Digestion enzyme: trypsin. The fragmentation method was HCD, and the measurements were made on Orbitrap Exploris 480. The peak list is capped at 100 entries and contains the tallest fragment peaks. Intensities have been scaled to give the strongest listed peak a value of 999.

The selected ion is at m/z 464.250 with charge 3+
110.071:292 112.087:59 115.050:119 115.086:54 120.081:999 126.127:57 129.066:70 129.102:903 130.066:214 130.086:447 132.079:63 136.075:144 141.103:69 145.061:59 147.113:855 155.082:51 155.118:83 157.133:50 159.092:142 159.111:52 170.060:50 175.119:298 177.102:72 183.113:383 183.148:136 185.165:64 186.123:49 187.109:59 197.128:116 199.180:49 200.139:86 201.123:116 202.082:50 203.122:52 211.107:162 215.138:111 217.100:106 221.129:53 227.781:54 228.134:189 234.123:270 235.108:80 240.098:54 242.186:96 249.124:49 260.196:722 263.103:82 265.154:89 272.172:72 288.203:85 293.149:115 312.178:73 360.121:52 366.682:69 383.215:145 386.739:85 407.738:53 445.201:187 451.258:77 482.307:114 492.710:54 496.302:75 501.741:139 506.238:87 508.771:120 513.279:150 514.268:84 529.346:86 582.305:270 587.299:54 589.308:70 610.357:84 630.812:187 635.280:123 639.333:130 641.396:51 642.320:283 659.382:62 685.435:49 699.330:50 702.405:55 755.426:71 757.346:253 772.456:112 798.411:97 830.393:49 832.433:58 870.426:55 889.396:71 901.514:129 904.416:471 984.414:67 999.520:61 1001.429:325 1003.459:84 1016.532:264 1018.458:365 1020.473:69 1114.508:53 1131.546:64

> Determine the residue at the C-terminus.
The residue is lysine (K).

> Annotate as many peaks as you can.
147.11 -> y1 +K; 260.20 -> y2 +L; 659.38 -> y5 +RQD; 772.46 -> y6 +L; 386.74 -> y6++; 901.51 -> y7 +E; 451.26 -> y7++; 582.31 -> y9++ +FD; 639.33 -> y10++ +N; 228.13 -> b2 +LN; 1016.53 -> b8; 508.77 -> b8++; 1131.55 -> b9 +D; 129.10 -> y1-H2O; 130.09 -> y1-NH3; 242.19 -> y2-H2O; 999.52 -> y8-NH3; 630.81 -> y10-NH3++; 211.11 -> b2-NH3; 1114.51 -> b9-NH3; 200.14 -> a2; 513.28 -> int(LRQD); 112.09 -> imm(R-NH3); 120.08 -> imm(F)

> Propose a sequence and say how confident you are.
{"LNFDELRQDLK": 0.99}